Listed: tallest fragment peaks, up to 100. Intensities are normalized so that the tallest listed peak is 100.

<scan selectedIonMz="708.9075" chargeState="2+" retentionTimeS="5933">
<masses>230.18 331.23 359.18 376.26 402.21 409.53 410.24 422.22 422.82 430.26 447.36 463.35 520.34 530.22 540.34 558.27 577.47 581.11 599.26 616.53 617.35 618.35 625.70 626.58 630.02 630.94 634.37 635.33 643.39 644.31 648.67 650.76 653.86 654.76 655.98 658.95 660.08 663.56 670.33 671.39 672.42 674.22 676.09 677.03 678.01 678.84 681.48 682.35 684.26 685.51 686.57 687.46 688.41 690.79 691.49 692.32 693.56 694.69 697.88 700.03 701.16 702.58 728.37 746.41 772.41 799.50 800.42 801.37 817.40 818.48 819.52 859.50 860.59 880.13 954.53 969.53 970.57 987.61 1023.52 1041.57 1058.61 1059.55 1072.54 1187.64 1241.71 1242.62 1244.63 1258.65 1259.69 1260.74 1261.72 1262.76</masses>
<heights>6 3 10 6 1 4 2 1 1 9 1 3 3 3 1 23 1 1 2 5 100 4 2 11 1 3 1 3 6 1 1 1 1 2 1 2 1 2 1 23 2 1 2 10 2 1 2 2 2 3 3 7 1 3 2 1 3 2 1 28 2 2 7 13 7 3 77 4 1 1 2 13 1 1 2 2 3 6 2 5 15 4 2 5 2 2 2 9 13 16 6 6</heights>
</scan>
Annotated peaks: 376.26 [y1], 463.35 [y2], 520.34 [y3], 617.35 [y4], 746.41 [y5], 859.50 [y6], 987.61 [y7], 1058.61 [y8], 359.18 [b1], 430.26 [b2], 558.27 [b3], 671.39 [b4], 800.42 [b5], 599.26 [y4-H2O], 728.37 [y5-H2O], 969.53 [y7-H2O], 970.57 [y7-NH3], 331.23 [a1], 530.22 [a3], 643.39 [a4], 772.41 [a5], 700.03 [p-H2O++], 618.35 [y4 iso1], 672.42 [b4 iso1], 801.37 [b5 iso1], 860.59 [y6 iso1], 1059.55 [y8 iso1]
Best candidate: [TMT6plex]-EAQLEPGSK[TMT6plex]
Estimated probability: 0.99
Mass error: -1.5 ppm
Bonds covered: 8 of 8
Measured neutral mass: 1415.800 Da

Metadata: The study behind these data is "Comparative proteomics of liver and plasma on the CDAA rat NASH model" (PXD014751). The specimen is from Rattus norvegicus. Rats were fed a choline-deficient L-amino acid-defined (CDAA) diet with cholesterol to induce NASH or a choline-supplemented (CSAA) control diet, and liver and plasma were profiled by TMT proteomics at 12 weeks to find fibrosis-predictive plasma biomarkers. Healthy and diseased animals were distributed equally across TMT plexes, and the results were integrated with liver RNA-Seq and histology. Sample details: strain: Han Wistar (RjHan:WI); time: 12 weeks on diet; diet: CDAA and CSAA animals mixed in one TMT plex. Digestion protease: trypsin. Fragmentation: CID; instrument: Orbitrap Fusion Lumos. Fragment tolerance: 0.5 m/z.